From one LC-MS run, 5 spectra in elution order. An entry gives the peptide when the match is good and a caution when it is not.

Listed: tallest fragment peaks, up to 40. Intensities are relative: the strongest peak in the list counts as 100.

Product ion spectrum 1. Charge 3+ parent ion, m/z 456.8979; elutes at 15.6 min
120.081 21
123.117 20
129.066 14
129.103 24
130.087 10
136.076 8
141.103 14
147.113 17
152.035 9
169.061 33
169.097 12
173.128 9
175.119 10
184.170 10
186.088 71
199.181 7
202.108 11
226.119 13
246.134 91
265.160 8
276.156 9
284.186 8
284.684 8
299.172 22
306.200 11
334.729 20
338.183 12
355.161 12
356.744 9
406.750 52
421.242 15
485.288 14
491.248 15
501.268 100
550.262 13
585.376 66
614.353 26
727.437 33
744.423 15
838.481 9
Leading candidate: SEH[Carbamidomethyl]PGLSIGDTAK
Certainty: outside chance, 15%
Close rivals: [Carbamidomethyl]-SEHPGLSIGDTAK - outside chance, 15%; SE[Carbamidomethyl]HPGLSIGDTAK - outside chance, 5%
Marked peaks for the first candidate:
120.081 21 ?
123.117 20 ?
129.066 14 ?
129.103 24 y1-H2O
130.087 10 y1-NH3
136.076 8 ?
141.103 14 ?
147.113 17 y1
152.035 9 ?
169.061 33 ?
169.097 12 ?
173.128 9 ?
175.119 10 ?
184.170 10 ?
186.088 71 ?
199.181 7 ?
202.108 11 ?
226.119 13 ?
246.134 91 ?
265.160 8 ?
276.156 9 ?
284.186 8 ?
284.684 8 ?
299.172 22 ?
306.200 11 ?
334.729 20 ?
338.183 12 ?
355.161 12 ?
356.744 9 ?
406.750 52 ?
421.242 15 ?
485.288 14 ?
491.248 15 y5
501.268 100 ?
550.262 13 ?
585.376 66 ?
614.353 26 ?
727.437 33 ?
744.423 15 ?
838.481 9 ?

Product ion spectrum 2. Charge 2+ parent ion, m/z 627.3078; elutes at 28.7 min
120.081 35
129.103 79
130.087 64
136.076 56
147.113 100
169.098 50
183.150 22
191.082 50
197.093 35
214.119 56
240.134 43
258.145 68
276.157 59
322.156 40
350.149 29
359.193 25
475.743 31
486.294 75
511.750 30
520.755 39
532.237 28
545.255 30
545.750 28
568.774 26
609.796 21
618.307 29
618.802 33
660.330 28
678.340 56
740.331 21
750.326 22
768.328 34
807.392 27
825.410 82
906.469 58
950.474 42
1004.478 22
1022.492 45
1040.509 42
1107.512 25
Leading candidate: no reliable match

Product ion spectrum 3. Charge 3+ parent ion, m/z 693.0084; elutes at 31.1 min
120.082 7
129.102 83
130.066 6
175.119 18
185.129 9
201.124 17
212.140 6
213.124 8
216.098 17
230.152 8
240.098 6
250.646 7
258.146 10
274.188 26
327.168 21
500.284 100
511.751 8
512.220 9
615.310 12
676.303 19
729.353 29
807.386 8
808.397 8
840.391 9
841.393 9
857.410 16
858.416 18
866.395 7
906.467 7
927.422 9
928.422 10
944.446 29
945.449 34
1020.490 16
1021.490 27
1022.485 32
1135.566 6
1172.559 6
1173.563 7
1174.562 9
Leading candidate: QSVFSAP[Oxidation]SLSAGASAAEPLDR
Certainty: outside chance, 35%
Marked peaks:
120.082 7 F immonium
129.102 83 ?
130.066 6 ?
175.119 18 y1
185.129 9 ?
201.124 17 ?
212.140 6 ?
213.124 8 ?
216.098 17 b2
230.152 8 ?
240.098 6 ?
250.646 7 y4^2+
258.146 10 ?
274.188 26 ?
327.168 21 ?
500.284 100 y4
511.751 8 ?
512.220 9 ?
615.310 12 ?
676.303 19 ?
729.353 29 y15^2+
807.386 8 ?
808.397 8 y17^2+
840.391 9 ?
841.393 9 y8-NH3
857.410 16 ?
858.416 18 y8
866.395 7 ?
906.467 7 ?
927.422 9 ?
928.422 10 ?
944.446 29 ?
945.449 34 ?
1020.490 16 b10
1021.490 27 ?
1022.485 32 ?
1135.566 6 ?
1172.559 6 ?
1173.563 7 ?
1174.562 9 ?

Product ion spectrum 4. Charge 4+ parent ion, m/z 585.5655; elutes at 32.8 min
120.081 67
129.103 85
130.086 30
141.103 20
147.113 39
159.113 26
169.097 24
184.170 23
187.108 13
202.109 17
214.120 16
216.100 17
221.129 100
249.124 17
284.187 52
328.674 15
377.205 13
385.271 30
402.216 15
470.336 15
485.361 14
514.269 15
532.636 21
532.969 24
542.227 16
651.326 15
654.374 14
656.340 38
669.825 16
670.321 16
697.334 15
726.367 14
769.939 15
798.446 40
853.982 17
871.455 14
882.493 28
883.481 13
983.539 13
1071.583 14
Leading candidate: VNSGAFPAPIEK[Carbamidomethyl]SISKPEGTPR
Certainty: outside chance, 20%
Close rivals: VNSGAFPAPIE[Carbamidomethyl]KSISKPEGTPR - outside chance, 15%
Marked peaks for the first candidate:
120.081 67 F immonium
129.103 85 ?
130.086 30 ?
141.103 20 ?
147.113 39 ?
159.113 26 ?
169.097 24 ?
184.170 23 ?
187.108 13 ?
202.109 17 ?
214.120 16 b2
216.100 17 SGA internal
221.129 100 ?
249.124 17 ?
284.187 52 ?
328.674 15 y6^2+
377.205 13 ?
385.271 30 ?
402.216 15 ?
470.336 15 ?
485.361 14 ?
514.269 15 ?
532.636 21 y14^3+
532.969 24 y14^3+ isotope
542.227 16 ?
651.326 15 ?
654.374 14 ?
656.340 38 y6
669.825 16 ?
670.321 16 ?
697.334 15 ?
726.367 14 b8-H2O
769.939 15 ?
798.446 40 y14^2+
853.982 17 ?
871.455 14 ?
882.493 28 y16^2+
883.481 13 ?
983.539 13 ?
1071.583 14 y10

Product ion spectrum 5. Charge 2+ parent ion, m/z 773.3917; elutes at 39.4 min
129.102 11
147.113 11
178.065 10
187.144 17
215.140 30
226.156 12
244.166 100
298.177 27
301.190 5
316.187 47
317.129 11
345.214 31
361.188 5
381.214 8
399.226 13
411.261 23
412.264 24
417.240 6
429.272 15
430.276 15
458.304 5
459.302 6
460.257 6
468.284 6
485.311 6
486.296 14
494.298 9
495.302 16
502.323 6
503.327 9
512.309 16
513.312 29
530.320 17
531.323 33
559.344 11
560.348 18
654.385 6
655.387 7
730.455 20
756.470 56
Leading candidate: [Formyl]-C[Carbamidomethyl]KVNSGAFPAPIEK
Certainty: outside chance, 35%
Marked peaks:
129.102 11 y1-H2O
147.113 11 y1
178.065 10 ?
187.144 17 ?
215.140 30 ?
226.156 12 ?
244.166 100 ?
298.177 27 ?
301.190 5 ?
316.187 47 ?
317.129 11 b2
345.214 31 ?
361.188 5 ?
381.214 8 ?
399.226 13 ?
411.261 23 ?
412.264 24 ?
417.240 6 ?
429.272 15 ?
430.276 15 ?
458.304 5 ?
459.302 6 ?
460.257 6 ?
468.284 6 y4-H2O
485.311 6 ?
486.296 14 y4
494.298 9 ?
495.302 16 ?
502.323 6 ?
503.327 9 ?
512.309 16 ?
513.312 29 ?
530.320 17 ?
531.323 33 ?
559.344 11 ?
560.348 18 ?
654.385 6 y6
655.387 7 ?
730.455 20 ?
756.470 56 ?

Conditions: Sample origin: Homo sapiens. Digestion: trypsin. For these measurements the instrument was LTQ Orbitrap and fragmentation was done by HCD.